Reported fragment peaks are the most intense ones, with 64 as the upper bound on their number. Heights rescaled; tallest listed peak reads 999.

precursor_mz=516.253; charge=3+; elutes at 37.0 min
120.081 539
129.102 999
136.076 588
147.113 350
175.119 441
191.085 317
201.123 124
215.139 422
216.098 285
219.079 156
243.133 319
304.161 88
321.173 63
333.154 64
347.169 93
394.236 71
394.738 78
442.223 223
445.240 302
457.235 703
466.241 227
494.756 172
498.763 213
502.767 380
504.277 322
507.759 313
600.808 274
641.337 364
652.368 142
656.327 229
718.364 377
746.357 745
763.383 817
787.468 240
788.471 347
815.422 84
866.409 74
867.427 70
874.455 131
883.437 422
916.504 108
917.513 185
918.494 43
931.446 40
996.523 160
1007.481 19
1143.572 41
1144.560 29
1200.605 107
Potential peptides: {"MSQGFINQHTVER": 0.99}
Mods: none
Calculated monoisotopic mass: 1545.7358 Da
Share of listed intensity explained: 33%
Bond coverage: 8 of 12
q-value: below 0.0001
From protein: Zinc finger CCCH domain-containing protein 8 (Zc3h8, Q9JJ48)
Species: Mus musculus
Fragment ions: 120.081 [immonium F], 175.119 [y1], 191.085 [a2], 219.079 [b2], 304.161 [y2], 321.173 [y5^2], 333.154 [internal QGF], 442.223 [y7^2], 466.241 [internal QHTV], 498.763 [y8^2], 504.277 [y4], 600.808 [y10^2], 641.337 [y5], 656.327 [y11-NH3^2], 866.409 [y7-NH3], 883.437 [y7], 996.523 [y8], 1200.605 [y10]

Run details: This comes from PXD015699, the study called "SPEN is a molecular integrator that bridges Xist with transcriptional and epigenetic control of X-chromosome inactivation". The sample was taken from Mus musculus. Sample conditions: material: nuclear extract; extract: GFP-trap immunoprecipitate. Cleaved with trypsin. The spectra come from Q Exactive HF-X, and fragmentation was by HCD.